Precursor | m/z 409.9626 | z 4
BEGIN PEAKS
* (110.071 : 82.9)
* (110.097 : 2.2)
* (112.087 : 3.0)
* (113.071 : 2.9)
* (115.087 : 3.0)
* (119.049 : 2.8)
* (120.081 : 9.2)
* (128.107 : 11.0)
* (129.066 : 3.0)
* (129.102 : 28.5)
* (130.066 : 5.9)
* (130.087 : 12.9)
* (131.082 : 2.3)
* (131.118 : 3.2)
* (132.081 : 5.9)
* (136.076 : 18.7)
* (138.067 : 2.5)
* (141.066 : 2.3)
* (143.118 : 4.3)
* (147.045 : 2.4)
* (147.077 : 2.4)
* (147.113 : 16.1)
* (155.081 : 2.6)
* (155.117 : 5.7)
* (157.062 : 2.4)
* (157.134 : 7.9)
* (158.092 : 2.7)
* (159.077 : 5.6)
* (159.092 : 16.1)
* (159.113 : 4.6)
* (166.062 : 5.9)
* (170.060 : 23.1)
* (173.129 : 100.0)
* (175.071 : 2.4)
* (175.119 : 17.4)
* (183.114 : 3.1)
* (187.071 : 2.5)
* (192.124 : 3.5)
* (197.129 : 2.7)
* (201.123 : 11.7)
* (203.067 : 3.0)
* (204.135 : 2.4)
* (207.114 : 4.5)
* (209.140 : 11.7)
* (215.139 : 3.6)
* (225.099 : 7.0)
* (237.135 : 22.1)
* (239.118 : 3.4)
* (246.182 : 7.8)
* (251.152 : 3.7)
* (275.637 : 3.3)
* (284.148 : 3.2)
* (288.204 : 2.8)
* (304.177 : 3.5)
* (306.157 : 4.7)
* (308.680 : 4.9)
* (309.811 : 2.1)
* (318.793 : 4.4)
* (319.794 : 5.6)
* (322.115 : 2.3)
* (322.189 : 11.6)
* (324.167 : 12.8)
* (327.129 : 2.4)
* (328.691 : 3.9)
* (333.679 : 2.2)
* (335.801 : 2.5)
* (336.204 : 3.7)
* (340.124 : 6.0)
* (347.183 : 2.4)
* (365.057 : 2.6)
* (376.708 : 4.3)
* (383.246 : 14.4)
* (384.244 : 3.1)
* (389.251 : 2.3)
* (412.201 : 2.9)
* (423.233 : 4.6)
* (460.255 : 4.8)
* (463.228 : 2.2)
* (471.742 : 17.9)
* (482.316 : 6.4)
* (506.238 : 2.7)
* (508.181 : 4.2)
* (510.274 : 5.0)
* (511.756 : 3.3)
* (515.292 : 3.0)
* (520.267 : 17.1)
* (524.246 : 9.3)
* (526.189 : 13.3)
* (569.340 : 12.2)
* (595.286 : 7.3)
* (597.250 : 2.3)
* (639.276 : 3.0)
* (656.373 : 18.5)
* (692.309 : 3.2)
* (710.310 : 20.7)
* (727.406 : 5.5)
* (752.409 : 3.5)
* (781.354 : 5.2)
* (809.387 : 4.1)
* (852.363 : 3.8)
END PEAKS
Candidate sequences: {"TVAIHSDADASSVHVK": "high, 99%"}
PTMs: none
Theoretical neutral mass: 1635.8216 Da
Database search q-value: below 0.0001
Order not fixed by the main ion series: T1-V2, A3-D9, S12-V13
Explained peaks: 110.07 (imm. H), 129.10 (y1-H2O), 130.09 (y1-NH3), 147.11 (y1), 173.13 (a2), 183.11 (b2-H2O), 192.12 (y3^2), 201.12 (b2), 246.18 (y2), 306.16 (int(SVH-H2O)), 322.12 (int(HSD-H2O)), 322.19 (int(AIH)), 324.17 (int(SVH)), 328.69 (y6^2), 336.20 (int(VHV)), 340.12 (int(HSD)), 383.25 (y3), 423.23 (int(SVHV)), 506.24 (y10-NH3^2), 569.34 (y5), 656.37 (y6), 727.41 (y7)

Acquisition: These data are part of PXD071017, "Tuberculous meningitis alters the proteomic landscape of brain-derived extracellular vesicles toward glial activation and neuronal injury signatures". Sample origin: Oryctolagus cuniculus. Brain tissue EVs isolated by differential centrifugation and size exclusion chromatography; SDS solubilization, trypsin/LysC digestion, C18 desalting; nanoLC-MS/MS on Orbitrap Exploris 240, 110 min gradient, label-free. Experimental condition: material: brain-derived extracellular vesicles. The proteins had been digested by trypsin. These spectra were measured on Orbitrap Exploris 240.